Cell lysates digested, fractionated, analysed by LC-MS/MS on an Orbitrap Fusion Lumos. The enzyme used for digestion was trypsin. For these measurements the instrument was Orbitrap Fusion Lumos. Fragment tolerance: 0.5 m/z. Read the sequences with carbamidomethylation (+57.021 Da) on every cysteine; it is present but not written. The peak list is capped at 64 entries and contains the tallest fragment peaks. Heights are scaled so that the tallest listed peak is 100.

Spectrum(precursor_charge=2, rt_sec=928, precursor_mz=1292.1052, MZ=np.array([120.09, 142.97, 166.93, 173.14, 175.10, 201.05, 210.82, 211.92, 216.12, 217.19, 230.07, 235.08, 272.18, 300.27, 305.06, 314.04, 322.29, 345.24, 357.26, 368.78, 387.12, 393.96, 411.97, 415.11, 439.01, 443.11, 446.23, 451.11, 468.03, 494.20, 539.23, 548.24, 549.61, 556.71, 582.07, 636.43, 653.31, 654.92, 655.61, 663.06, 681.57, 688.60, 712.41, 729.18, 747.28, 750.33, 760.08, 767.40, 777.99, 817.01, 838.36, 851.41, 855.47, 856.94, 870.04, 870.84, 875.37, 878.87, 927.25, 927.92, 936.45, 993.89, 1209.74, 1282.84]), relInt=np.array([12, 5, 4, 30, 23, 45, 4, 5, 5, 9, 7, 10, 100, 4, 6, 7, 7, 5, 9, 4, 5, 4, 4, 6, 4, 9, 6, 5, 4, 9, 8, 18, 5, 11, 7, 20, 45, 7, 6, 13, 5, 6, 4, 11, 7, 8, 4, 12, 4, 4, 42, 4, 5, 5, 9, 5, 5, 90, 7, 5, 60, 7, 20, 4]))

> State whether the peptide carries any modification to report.
No reportable modification.

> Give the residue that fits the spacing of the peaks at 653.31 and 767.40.
The two peaks differ by 114.09; this matches asparagine (N), residue mass 114.04.

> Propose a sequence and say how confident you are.
SLAIPDDDRFEDLEEANPFSFR (confident, 99%)

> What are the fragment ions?
- 120.09: Imm-F
- 173.14: a2
- 175.10: y1
- 201.05: b2
- 272.18: b3
- 322.29: y2
- 357.26: a4
- 539.23: y4-NH3
- 653.31: y5
- 663.06: y11(2+)
- 712.41: b7
- 750.33: y6-NH3
- 767.40: y6
- 838.36: y7
- 870.04: y14-H2O(2+)
- 878.87: y14(2+)
- 936.45: y15(2+)
- 1209.74: y10

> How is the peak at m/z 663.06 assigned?
The peak at m/z 663.06 is the ion y11(2+), which here means the last 11 residues (DLEEANPFSFR), charge 2+.